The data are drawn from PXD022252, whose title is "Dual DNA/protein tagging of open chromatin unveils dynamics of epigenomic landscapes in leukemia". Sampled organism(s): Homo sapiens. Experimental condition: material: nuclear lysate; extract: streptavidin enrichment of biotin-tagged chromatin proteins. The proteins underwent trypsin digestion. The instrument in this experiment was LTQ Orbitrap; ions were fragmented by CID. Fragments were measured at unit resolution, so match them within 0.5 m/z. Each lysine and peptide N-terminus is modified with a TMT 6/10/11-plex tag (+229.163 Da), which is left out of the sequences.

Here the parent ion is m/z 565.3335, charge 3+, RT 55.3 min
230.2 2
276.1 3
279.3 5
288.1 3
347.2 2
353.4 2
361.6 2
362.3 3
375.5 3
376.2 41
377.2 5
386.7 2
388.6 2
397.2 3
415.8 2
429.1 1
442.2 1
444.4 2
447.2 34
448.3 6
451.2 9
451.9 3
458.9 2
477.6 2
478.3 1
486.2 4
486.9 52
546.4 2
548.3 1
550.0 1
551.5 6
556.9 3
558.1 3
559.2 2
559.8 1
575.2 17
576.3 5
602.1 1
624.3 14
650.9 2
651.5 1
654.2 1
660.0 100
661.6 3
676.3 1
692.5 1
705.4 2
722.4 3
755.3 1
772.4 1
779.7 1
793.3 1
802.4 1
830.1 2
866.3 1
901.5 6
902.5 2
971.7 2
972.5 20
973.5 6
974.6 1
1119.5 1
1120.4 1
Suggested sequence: LTSQLEAFQAK
Reliability: very strong, 99%
Modifications: only the fixed ones; Calculated mass: 1692.9816 Da; Precursor mass error: -1.7 ppm; Bond coverage: 6 of 10; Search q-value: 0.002; From protein: Coiled-coil domain-containing protein 69 (CCDC69, A6NI79); Residues: 137-147; Neutral mass: 1692.979 Da; Residues whose order the peaks leave open: L1-L5
Assignments:
- y3++, 288.1
- y1+, 376.2
- y1+ isotope, 377.2
- b5++, 386.7
- y5++, 397.2
- y2+, 447.2
- y2+ isotope, 448.3
- b6++, 451.2
- b7++, 486.9
- b8-H2O++, 551.5
- y3+, 575.2
- y3+ isotope, 576.3
- b9++, 624.3
- b10++, 660.0
- y4+, 722.4
- b6+, 901.5
- b6+ isotope, 902.5
- b7+, 972.5
- b7+ isotope, 973.5